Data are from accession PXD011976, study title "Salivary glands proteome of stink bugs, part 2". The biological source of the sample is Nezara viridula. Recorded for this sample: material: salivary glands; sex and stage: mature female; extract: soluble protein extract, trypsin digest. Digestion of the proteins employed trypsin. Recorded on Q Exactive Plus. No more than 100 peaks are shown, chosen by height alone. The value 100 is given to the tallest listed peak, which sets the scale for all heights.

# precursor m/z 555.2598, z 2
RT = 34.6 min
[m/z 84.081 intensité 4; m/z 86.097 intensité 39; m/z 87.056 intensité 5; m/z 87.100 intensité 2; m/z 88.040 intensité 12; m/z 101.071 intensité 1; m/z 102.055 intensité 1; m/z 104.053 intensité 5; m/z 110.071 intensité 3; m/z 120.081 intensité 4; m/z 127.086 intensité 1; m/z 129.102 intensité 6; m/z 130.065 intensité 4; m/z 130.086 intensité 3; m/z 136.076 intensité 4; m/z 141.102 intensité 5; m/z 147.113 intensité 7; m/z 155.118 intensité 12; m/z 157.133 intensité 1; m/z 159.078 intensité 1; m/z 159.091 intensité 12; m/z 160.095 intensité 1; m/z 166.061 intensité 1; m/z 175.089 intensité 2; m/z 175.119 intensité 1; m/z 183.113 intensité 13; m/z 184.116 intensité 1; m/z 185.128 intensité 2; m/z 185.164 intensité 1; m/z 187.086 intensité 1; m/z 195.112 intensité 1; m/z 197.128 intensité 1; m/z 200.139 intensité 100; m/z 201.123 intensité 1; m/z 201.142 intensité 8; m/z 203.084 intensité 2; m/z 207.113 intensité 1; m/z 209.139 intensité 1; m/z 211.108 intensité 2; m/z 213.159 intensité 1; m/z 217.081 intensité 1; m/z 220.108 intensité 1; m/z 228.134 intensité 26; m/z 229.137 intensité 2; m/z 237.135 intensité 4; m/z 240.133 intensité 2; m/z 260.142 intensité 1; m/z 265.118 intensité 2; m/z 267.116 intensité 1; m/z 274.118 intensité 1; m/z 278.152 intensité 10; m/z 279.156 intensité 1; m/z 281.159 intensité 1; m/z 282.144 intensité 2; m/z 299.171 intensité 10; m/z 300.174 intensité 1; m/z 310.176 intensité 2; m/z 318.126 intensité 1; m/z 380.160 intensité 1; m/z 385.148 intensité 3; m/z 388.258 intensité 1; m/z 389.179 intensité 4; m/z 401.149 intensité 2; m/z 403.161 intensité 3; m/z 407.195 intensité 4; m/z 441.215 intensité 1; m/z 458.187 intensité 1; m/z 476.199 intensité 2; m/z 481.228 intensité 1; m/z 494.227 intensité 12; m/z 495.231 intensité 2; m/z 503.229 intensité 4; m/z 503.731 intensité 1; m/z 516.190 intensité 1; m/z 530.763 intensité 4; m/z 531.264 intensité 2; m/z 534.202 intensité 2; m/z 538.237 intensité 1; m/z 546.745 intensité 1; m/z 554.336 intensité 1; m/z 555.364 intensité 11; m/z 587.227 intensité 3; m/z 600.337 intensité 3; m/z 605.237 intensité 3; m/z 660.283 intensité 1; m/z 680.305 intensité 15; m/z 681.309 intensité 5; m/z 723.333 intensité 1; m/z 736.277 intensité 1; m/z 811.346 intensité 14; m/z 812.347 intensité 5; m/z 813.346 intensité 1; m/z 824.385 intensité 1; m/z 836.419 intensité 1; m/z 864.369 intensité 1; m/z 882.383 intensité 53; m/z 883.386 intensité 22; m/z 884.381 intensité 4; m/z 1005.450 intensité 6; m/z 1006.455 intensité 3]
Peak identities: 147.11 -> y1 +K, 278.15 -> y2 +M, 407.20 -> y3 +E, 494.23 -> y4 +S, 680.31 -> y5 +W, 811.35 -> y6 +M, 882.38 -> y7 +A, 228.13 -> b2 +NI, 299.17 -> b3 +A, 129.10 -> y1-H2O, 130.09 -> y1-NH3, 260.14 -> y2-H2O, 864.37 -> y7-H2O, 211.11 -> b2-NH3, 281.16 -> b3-H2O, 282.14 -> b3-NH3, 87.06 -> a1, 200.14 -> a2, 546.75 -> prec-NH3++, 157.13 -> int(IA-CO), 175.09 -> int(AM-CO), 185.13 -> int(IA), 203.08 -> int(AM), 217.08 -> int(SE), 274.12 -> int(WS), 318.13 -> int(MW), 385.15 -> int(WSE-H2O), 403.16 -> int(WSE), 534.20 -> int(MWSE), 84.08 -> imm(K-NH3), 86.10 -> imm(L/I), 102.06 -> imm(E), 104.05 -> imm(M), 159.09 -> imm(W), 87.10 -> imm(L/I) M+1, 160.10 -> imm(W) M+1, 201.14 -> a2 M+1, 229.14 -> b2 M+1, 279.16 -> y2 M+1, 300.17 -> b3 M+1, 495.23 -> y4 M+1, 681.31 -> y5 M+1, 812.35 -> y6 M+1, 813.35 -> y6 M+2, 883.39 -> y7 M+1
Rank 1: NIAMWSEMK, probability 99%
Modified residues: none; Chemical formula: C48H76N12O14S2; Calculated mass: 1108.5045 Da; Mass error: +0.5 ppm; Matched intensity: 74%; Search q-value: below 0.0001; Protein's organism: Nezara viridula; Measured neutral mass: 1108.505 Da